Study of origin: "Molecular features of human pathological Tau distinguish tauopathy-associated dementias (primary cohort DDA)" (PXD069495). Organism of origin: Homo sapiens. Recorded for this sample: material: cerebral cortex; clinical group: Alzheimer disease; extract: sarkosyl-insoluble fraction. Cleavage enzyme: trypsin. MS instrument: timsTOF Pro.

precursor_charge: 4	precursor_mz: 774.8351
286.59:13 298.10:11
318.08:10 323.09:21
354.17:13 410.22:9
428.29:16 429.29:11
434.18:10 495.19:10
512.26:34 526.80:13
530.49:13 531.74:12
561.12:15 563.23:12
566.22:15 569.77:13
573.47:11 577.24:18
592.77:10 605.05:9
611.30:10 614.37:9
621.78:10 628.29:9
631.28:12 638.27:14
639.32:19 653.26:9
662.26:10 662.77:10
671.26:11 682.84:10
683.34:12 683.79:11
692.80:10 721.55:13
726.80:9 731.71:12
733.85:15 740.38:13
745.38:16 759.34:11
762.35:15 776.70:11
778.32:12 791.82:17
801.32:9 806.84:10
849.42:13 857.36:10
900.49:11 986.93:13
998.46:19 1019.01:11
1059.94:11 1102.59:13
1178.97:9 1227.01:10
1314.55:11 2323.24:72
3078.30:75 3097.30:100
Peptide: EAGHGPGKDEM[+15.9949]TDEELAEGEEEIDHAER 90%
Modifications: oxidation on M11; Formula: C124H190N36O55S; Mass error: +6.9 ppm; Protein match: Plasma membrane calcium-transporting ATPase 3 (ATP2B3, Q16720); Residues the ladder does not order: E1-E10, T12-D13, E14-L16, A17-E18, G19-E20, I23-D24, H25-R28
Fragment assignments:
m/z 434.18: b(5)-H2O
m/z 512.26: y(4)
m/z 563.23: b(11)²⁺
m/z 592.77: y(10)²⁺
m/z 638.27: b(18)³⁺
m/z 662.26: b(13)-H2O²⁺
m/z 662.77: b(13)-NH3²⁺
m/z 671.26: b(13)²⁺
m/z 683.79: y(12)-H2O²⁺
m/z 692.80: y(12)²⁺
m/z 726.80: b(14)-H2O²⁺
m/z 740.38: y(6)
m/z 998.46: y(8)
m/z 1059.94: y(18)²⁺
m/z 1178.97: b(22)²⁺
m/z 1227.01: b(23)-NH3²⁺
m/z 1314.55: y(23)-NH3²⁺